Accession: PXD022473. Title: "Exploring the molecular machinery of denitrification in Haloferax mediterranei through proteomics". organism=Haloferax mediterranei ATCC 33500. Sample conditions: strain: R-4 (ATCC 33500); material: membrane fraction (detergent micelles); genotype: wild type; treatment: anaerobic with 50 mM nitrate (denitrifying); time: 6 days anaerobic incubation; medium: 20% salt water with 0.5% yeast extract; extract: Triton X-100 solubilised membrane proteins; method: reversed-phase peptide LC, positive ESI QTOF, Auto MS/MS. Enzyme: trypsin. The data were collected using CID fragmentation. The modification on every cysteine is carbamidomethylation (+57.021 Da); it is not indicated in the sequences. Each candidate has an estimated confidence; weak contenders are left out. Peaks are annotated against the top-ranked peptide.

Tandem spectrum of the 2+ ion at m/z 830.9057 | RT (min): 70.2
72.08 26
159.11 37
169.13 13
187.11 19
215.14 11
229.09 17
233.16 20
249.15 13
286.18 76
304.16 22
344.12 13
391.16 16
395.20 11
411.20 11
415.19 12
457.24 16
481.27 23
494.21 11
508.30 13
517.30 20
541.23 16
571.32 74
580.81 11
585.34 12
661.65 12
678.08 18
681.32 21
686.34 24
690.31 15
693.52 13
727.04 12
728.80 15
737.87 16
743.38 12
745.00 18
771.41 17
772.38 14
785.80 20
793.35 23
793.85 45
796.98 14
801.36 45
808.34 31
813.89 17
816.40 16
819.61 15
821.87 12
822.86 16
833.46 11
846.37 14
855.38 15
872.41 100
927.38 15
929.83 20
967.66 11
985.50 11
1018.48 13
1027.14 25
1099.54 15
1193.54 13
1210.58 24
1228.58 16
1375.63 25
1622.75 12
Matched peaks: y(2)+ +ER at 304.16, y(5)+ +PAV at 571.32, y(6)+ +D at 686.34, y(7)+ +D at 801.36, y(8)+ +A at 872.41, y(9)+ +L at 985.50, y(10)+ +N at 1099.54, y(11)+ +T[Formyl] at 1228.58, y(12)+ +F at 1375.63, y(13)++ +V at 737.87, b(2)+ +SV at 187.11, b(3)+ +V at 286.18, y(4)-NH3+ at 457.24, y(8)-NH3+ at 855.38, y(11)-H2O+ at 1210.58, b(7)-H2O+ at 771.41, b(7)-NH3+ at 772.38, a(2)+ at 159.11, int(FT[Formyl]N) at 391.16, V immonium at 72.08
Top candidate: SVVFT[Formyl]NLADDPAVER
Estimated probability: 90%
Not ruled out: none
Modifications: formylation on T5
Molecular formula: C72H113N19O26
Intensity explained: 46%
Cleavages seen: 10 of 14
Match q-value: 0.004
Protein match: A-type ATP synthase subunit B (atpB, I3R1D2)
Protein positions: 210-224
Order not fixed by the main ion series: S1-V2, P11-V13, E14-R15